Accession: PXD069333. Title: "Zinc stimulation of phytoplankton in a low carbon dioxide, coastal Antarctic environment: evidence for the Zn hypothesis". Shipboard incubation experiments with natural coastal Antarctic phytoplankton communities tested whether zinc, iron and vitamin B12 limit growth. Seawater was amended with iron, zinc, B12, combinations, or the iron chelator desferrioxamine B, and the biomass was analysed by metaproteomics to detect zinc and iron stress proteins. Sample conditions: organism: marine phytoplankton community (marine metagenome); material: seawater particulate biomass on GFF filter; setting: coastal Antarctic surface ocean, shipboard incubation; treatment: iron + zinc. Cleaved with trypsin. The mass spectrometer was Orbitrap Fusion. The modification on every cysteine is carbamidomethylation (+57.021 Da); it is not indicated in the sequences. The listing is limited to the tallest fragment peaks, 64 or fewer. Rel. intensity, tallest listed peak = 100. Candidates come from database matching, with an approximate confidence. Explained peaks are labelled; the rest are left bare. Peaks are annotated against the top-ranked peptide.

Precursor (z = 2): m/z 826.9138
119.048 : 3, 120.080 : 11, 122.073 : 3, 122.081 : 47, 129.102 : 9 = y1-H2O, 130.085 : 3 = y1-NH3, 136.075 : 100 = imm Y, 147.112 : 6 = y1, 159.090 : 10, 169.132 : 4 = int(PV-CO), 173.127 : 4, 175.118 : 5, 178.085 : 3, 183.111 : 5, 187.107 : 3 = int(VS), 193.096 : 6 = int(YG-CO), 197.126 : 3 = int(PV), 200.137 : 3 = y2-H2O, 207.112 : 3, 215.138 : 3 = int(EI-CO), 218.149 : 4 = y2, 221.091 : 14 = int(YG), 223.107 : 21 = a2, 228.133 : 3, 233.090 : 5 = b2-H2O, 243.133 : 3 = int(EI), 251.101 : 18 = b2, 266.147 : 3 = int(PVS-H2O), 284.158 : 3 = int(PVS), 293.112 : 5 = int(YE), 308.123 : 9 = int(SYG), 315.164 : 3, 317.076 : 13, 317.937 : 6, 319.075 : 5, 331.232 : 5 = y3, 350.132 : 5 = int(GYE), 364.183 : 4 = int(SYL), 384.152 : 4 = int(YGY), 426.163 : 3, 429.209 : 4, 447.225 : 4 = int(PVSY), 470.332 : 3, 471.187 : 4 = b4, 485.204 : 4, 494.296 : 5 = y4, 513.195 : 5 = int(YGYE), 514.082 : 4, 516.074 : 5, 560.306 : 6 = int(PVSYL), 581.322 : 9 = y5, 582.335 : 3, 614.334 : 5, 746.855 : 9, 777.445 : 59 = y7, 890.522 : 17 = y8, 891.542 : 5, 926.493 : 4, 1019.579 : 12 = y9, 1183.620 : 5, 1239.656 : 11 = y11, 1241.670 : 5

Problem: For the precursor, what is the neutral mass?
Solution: Evaluating 2 × (m/z − 1.00728) gives 1651.813 Da.

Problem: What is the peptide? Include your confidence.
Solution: YSYGYEIPVSYLAK (confidence 99%)

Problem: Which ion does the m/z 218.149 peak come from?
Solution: m/z 218.149 is y2: the last 2 residues (AK), charge 1+.

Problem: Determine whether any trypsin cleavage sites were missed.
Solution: Zero.